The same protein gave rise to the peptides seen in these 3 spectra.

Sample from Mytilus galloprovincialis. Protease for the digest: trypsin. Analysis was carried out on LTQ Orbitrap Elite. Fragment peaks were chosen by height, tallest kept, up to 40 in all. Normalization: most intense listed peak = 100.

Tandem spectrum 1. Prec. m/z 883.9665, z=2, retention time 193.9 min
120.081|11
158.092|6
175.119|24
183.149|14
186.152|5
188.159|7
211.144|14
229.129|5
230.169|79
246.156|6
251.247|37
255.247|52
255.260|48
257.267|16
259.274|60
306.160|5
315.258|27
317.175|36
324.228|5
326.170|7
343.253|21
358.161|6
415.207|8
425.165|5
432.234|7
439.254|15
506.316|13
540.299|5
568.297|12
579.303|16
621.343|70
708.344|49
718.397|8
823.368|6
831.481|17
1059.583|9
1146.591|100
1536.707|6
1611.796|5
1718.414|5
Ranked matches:
#1 [TMT6plex]-LYDPLLDEFWAR	99%
Fragment annotation:
- y1 +R, 175.12
- y2 +A, 246.16
- y3 +W, 432.23
- y4 +F, 579.30
- y5 +E, 708.34
- y6 +D, 823.37
- y9 +PLL, 1146.59
- b1 +[TMT6plex]-L, 343.25
- b2 +Y, 506.32
- b3 +D, 621.34
- b4 +P, 718.40
- b5 +L, 831.48
- b7 +LD, 1059.58
- y1-NH3, 158.09
- y2-NH3, 229.13
- y3-NH3, 415.21
- a1, 315.26
- int PL-CO, 183.15
- int PL, 211.14
- int PLL, 324.23
- int DPL, 326.17
- int LDE, 358.16
- int DPLL, 439.25
- int PLLDE, 568.30
- Imm-F, 120.08
- tag ion, 230.17

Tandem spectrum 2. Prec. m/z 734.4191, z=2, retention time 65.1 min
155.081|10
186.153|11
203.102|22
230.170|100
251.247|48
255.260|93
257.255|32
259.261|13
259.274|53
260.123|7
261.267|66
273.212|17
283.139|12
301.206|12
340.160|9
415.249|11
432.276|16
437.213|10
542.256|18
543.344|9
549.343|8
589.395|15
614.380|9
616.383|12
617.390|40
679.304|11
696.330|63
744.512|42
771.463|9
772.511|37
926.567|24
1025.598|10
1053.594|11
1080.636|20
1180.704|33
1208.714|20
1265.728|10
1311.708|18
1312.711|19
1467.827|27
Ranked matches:
#1 [TMT6plex]-AGGK[TMT6plex]PGPGQGPS	99%
Fragment annotation:
- y2 +PS, 203.10
- y3 +G, 260.12
- y6 +PGQ, 542.26
- y8 +PG, 696.33
- y9 +K[TMT6plex], 1053.59
- b1 +[TMT6plex]-A, 301.21
- b3 +GG, 415.25
- b4 +K[TMT6plex], 772.51
- b9, 1208.71
- b10 +G, 1265.73
- y8-NH3, 679.30
- a1, 273.21
- a4, 744.51
- parent, 1467.83
- int PGQ, 283.14
- int GPGQ, 340.16
- int PGPGQ, 437.21
- tag ion, 230.17

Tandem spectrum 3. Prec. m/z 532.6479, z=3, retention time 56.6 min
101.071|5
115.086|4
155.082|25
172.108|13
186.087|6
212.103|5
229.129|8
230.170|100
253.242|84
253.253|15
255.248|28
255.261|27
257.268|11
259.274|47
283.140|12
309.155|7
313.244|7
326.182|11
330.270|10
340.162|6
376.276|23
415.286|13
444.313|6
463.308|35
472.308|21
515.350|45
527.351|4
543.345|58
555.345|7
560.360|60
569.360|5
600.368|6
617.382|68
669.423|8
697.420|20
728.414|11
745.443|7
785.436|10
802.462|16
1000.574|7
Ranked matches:
#1 AGGK[TMT6plex]PGPGQGPSK[TMT6plex]	99%
Fragment annotation:
- y1 +K[TMT6plex], 376.28
- y2 +S, 463.31
- y3 +P, 560.36
- y4 +G, 617.38
- y5 +Q, 745.44
- y6 +G, 802.46
- b3 +AGG, 186.09
- b4 +K[TMT6plex], 543.35
- b6 +PG, 697.42
- y5-NH3, 728.41
- y6-NH3, 785.44
- a2, 101.07
- a4, 515.35
- a6, 669.42
- int GPG, 212.10
- int PGQ, 283.14
- int PGPG, 309.16
- int GPGQ, 340.16
- int GGK[TMT6plex], 472.31
- int GGK[TMT6plex]P, 569.36
- tag ion, 230.17

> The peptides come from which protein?
Uncharacterized protein (MGAL_10B055462, A0A8B6GZE3).

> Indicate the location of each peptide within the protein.
LYDPLLDEFWAR (222-233), AGGKPGPGQGPS (330-341), AGGKPGPGQGPSK (330-342).

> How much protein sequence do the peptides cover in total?
4% of the protein: 25 of 597 residues.